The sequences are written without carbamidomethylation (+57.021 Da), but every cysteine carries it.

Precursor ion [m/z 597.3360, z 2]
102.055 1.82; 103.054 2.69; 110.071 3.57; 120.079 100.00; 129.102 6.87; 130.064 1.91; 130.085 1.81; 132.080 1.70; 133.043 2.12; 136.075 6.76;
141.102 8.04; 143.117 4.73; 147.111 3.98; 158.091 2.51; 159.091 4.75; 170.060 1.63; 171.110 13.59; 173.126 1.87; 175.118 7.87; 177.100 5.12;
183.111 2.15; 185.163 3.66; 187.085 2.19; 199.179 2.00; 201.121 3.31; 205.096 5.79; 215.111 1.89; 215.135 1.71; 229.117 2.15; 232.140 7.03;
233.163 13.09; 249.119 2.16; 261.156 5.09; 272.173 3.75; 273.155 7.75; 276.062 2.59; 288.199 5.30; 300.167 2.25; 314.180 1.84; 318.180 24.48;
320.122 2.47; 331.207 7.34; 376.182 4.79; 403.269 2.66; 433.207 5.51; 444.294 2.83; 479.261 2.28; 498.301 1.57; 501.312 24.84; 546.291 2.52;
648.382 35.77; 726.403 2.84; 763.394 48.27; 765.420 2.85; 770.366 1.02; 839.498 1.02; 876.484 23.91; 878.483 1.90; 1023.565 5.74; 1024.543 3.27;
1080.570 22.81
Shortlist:
1. IGFLDFGIVGR (confident, 99%)
PTMs: none
Calculated mass: 1192.6604 Da
Matched intensity: 69%
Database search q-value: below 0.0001
Measured neutral mass: 1192.657 Da
Stretches of unproven order: L4-D5
Peak assignments:
F immonium	120.079
a2	143.117
y1-NH3	158.091
b2	171.110
y1	175.118
internal GF-CO	177.100
internal LD-CO	201.121
internal GF	205.096
y2-NH3	215.111
internal LD	229.117
y2	232.140
internal FL-CO	233.163
internal FL	261.156
b3-H2O	300.167
y3-NH3	314.180
b3	318.180
internal DFG	320.122
y3	331.207
internal FLD	376.182
internal GFLD	433.207
y4	444.294
y5	501.312
b5	546.291
y6	648.382
y8	876.484
y9	1023.565
y10	1080.570

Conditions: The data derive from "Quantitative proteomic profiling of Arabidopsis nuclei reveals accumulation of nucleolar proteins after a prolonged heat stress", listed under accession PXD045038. The sample originates from Arabidopsis thaliana. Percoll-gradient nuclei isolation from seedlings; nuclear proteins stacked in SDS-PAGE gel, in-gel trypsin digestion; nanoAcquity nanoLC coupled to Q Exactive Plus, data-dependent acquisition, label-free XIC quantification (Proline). The sample: strain: Col-0; material: seedling nuclei; time: 15-day-old seedlings; medium: MS medium with 1% sucrose; extract: nuclear protein extract. enzyme=trypsin. Tandem mass spectra were obtained on Q Exactive Plus.